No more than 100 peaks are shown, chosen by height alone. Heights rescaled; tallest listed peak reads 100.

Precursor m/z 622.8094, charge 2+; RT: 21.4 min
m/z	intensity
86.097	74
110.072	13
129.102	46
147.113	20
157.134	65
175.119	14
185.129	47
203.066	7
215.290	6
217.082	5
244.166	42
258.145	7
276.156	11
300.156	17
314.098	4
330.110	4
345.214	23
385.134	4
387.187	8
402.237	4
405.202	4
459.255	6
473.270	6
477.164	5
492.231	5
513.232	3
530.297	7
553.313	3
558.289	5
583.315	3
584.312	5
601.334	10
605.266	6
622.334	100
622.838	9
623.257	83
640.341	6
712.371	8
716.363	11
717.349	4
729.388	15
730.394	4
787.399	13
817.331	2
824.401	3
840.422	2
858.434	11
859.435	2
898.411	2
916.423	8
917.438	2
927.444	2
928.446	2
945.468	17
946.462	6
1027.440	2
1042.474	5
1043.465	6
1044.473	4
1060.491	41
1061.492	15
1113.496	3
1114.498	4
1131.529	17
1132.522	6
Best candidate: LADSEQQQTPK [confident, 99%]
Modified residues: none | Monoisotopic mass: 1243.6044 Da | Mass error: -0.2 ppm | Matched intensity: 57% | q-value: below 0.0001 | Species: Mus musculus | Neutral mass: 1243.604 Da | Order taken from the database: none
Fragment ions:
* 147.113 = y1
* 244.166 = y2
* 345.214 = y3
* 473.270 = y4
* 601.334 = y5
* 729.388 = y6
* 858.434 = y7
* 945.468 = y8
* 1060.491 = y9
* 1131.529 = y10
* 185.129 = b2
* 300.156 = b3
* 387.187 = b4
* 129.102 = y1-H2O
* 583.315 = y5-H2O
* 840.422 = y7-H2O
* 928.446 = y8-NH3
* 1042.474 = y9-H2O
* 1043.465 = y9-NH3
* 1114.498 = y10-NH3
* 157.134 = a2
* 203.066 = internal-DS
* 217.082 = internal-SE
* 86.097 = immonium L/I
* 730.394 = y6 isotope
* 859.435 = y7 isotope
* 1044.473 = y9-NH3 isotope
* 1061.492 = y9 isotope
Probably mixed in: AGKPAQSPSQEAGEAGGPTK, charge 3, m/z 623.31; its peaks: y4 402.237, y5 459.255, y6 530.297, b6 553.313, b7 640.341, y9 787.399

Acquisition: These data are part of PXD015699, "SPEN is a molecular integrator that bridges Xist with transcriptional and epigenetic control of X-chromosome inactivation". The biological material was derived from Mus musculus. Conditions of this sample: material: nuclear extract; extract: GFP-trap immunoprecipitate. Proteins were proteolysed with trypsin. Note that the data were acquired on Q Exactive HF-X with HCD fragmentation.